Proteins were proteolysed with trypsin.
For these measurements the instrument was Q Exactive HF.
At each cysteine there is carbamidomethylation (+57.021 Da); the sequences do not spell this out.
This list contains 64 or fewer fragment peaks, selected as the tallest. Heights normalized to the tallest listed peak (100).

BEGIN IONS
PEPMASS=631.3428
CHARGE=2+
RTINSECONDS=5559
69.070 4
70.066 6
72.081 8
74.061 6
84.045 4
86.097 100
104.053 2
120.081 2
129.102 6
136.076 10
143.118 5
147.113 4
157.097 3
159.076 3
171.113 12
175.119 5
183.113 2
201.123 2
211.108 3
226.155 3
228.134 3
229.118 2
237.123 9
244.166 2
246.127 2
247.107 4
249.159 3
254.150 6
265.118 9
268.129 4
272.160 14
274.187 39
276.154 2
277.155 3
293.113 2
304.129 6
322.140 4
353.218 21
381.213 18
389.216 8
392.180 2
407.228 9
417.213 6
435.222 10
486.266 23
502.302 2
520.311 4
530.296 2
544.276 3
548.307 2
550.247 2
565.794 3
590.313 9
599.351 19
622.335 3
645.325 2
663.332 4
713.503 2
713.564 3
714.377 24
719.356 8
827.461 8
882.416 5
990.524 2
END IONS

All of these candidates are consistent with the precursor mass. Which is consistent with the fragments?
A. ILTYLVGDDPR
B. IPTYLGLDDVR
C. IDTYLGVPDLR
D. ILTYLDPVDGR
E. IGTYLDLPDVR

E, peptide IGTYLDLPDVR. Matched b and y ions: 2 for A, 3 for B, 4 for C, 1 for D and 13 for E.

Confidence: confident
Ions assigned:
- 70.066: P immonium
- 72.081: V immonium
- 74.061: T immonium
- 86.097: L/I immonium
- 136.076: Y immonium
- 143.118: a2
- 159.076: GT internal
- 171.113: b2
- 175.119: y1
- 201.123: LD-CO internal
- 229.118: LD internal
- 237.123: TY-CO internal
- 244.166: a3
- 247.107: TY-H2O internal
- 249.159: YL-CO internal
- 254.150: b3-H2O
- 265.118: TY internal
- 272.160: b3
- 274.187: y2
- 277.155: YL internal
- 304.129: GTY-H2O internal
- 322.140: GTY internal
- 389.216: y3
- 392.180: YLD internal
- 407.228: a4
- 417.213: b4-H2O
- 435.222: b4
- 486.266: y4
- 520.311: a5
- 530.296: b5-H2O
- 548.307: b5
- 565.794: y10-H2O 2+
- 599.351: y5
- 622.335: parent-H2O 2+
- 645.325: b6-H2O
- 663.332: b6
- 714.377: y6
- 827.461: y7
- 990.524: y8